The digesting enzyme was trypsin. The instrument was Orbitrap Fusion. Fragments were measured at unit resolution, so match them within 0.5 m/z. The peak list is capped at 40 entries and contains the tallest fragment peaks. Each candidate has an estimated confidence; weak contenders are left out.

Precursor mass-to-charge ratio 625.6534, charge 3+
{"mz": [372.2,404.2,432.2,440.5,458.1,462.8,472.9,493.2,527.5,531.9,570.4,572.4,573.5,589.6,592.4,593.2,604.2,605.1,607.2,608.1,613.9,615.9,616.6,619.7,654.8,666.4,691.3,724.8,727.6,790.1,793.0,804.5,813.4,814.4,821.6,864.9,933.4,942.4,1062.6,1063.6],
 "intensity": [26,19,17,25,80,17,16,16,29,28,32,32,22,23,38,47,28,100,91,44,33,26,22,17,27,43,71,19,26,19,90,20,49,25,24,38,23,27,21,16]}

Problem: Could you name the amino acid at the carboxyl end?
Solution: Lysine [K].

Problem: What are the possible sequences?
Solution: {"YVTEVVLEEFDFIGSK": 0.99}

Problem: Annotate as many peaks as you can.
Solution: y4 404.2 | y6 666.4 | y7 813.4 | y8 942.4 | y10^2+ 593.2 | b4 493.2 | b5 592.4 | b6 691.3 | b7 804.5 | b8 933.4 | b9 1062.6 | b9^2+ 531.9 | b10^2+ 605.1 | b13^2+ 793.0 | b14^2+ 821.6 | b15^2+ 864.9 | y8-H2O^2+ 462.8 | y9-H2O^2+ 527.5 | b8-H2O^2+ 458.1 | prec-H2O^3+ 619.7 | y7 M+1 814.4 | b9 M+1 1063.6

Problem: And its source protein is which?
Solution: Single-stranded DNA-binding protein (ssb, A0AAC9W251), residues 89 to 104.